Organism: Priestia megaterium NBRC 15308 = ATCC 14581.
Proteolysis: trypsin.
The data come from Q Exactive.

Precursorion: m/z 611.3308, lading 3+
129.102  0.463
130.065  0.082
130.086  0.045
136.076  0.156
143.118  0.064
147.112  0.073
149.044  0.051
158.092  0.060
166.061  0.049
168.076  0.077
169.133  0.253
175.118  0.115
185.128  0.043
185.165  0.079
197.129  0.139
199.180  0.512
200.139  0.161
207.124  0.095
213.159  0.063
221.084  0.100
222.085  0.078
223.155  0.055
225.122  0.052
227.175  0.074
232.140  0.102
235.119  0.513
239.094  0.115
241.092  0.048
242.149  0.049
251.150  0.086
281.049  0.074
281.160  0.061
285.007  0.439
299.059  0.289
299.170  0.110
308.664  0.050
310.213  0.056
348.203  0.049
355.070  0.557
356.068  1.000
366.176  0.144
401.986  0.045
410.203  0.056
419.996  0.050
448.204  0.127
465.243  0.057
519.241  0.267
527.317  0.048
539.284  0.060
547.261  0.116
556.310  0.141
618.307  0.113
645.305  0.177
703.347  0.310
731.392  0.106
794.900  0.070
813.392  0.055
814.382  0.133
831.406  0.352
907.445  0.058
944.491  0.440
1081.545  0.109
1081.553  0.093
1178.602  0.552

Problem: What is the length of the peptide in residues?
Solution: Peptide length = 17 residues.

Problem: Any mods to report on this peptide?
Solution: Nope.

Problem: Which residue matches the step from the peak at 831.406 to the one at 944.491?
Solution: For a gap of 113.085, the match is leucine or isoleucine (L/I), with residue mass 113.084.

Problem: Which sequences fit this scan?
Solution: IIQGLEPHIQGVNSNGR 99%

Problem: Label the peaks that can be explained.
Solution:
175.12 → y1
232.14 → y2
547.26 → y5
703.35 → y7
831.41 → y8
944.49 → y9
1081.55 → y10
1178.60 → y11
227.18 → b2
158.09 → y1-NH3
813.39 → y8-H2O
814.38 → y8-NH3
794.90 → y15-NH3^2
199.18 → a2
299.17 → internal IQG
348.20 → internal PHI

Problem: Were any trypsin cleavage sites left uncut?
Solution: Missed cleavages: none.

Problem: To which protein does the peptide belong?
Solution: Polysaccharide deacetylase family protein (BG04_4289, A0A0B6AP27), residues 228 to 244.

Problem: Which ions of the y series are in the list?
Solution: y1, y2, y5, y7, y8, y9, y10 and y11.

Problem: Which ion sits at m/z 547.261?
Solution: m/z 547.261: y5, the last 5 residues (NSNGR), charge 1+.